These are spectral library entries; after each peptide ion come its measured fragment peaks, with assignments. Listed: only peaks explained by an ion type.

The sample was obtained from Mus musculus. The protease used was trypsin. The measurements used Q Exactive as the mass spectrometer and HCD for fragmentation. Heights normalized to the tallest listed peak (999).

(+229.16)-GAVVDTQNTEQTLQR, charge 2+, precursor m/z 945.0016
175.119 342 y1
216.098 30 int(NT)
230.170 698 intact tag
259.197 120 a1
286.152 42 y2-17
287.192 459 b1
303.177 40 y2
330.234 546 a2
358.230 938 b2
416.262 43 y3
429.302 321 a3
457.298 855 b3
517.310 44 y4
528.369 40 a4
556.367 447 b4
645.368 184 y5
671.392 999 b5
772.437 122 b6
875.462 46 y7
900.497 39 b7
936.491 161 parent-17^2
936.993 220 parent-17^2 iso1
1014.543 61 b8
1218.606 332 y10
1333.625 123 y11
1432.712 63 y12
1433.706 69 y12 iso1
Estimated probability: 0.99

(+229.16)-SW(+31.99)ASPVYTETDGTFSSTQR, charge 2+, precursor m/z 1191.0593
112.087 60 immonium R-17
120.081 169 immonium F
136.076 102 immonium Y
158.093 95 y1-17
169.134 121 int(PV-28)
175.119 333 y1
197.129 87 int(PV)
230.114 75 int(TQ)
230.170 863 intact tag
286.152 105 y2-17
289.208 157 a1
303.178 78 y2
317.202 219 b1
387.198 66 y3-17
507.277 358 a2
517.260 55 b2-18
535.272 833 b2
578.317 547 a3
606.309 715 b3
665.345 454 a4
675.330 173 b4-18
693.341 850 b4
772.382 32 b5-18
790.395 77 b5
861.469 144 a6
865.419 88 y8-18
883.428 999 y8
889.463 352 b6
998.453 60 y9
1052.527 127 b7
1099.502 66 y10
1100.502 87 y10 iso1
1153.568 76 b8
1329.595 28 y12
1330.598 35 y12 iso1
1492.645 79 y13
1688.781 106 y15
Estimated probability: 0.90